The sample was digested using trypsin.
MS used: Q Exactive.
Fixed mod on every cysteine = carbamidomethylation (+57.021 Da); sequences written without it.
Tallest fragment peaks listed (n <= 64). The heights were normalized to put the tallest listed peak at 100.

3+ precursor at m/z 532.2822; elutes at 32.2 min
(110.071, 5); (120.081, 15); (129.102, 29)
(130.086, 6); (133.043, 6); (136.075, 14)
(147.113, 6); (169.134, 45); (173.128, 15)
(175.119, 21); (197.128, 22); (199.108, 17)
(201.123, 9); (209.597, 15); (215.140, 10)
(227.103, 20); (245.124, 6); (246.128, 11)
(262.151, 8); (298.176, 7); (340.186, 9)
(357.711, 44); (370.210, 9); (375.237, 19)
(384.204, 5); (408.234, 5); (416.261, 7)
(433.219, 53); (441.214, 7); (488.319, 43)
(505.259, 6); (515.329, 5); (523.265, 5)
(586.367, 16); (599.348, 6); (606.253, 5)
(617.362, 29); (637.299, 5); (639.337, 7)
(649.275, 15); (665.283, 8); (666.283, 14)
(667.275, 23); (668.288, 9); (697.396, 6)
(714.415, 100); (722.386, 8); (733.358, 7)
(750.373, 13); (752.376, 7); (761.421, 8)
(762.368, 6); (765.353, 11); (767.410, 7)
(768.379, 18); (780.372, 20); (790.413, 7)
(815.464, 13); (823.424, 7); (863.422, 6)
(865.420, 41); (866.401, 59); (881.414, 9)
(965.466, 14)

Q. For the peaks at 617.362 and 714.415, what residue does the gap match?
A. Subtraction gives 97.053, which matches the residue mass of proline (P) (97.053).

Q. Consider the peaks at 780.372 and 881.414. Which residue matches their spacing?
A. Peak-to-peak difference 101.042; matches threonine (T), residue mass 101.048.

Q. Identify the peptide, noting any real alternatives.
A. KFGCSSITPELISR
Confidence: 0.99
Not ruled out: n/a

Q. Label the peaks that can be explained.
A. 120.081 imm. F | 133.043 imm. C(cam) | 175.119 y1 | 245.124 y2-NH3 | 262.151 y2 | 340.186 internal PEL | 357.711 y6^2+ | 375.237 y3 | 408.234 y7^2+ | 441.214 b8^2+ | 488.319 y4 | 599.348 y5-H2O | 617.362 y5 | 649.275 b6-H2O | 697.396 y6-NH3 | 714.415 y6 | 752.376 a7 | 762.368 b7-H2O | 780.372 b7 | 815.464 y7 | 881.414 b8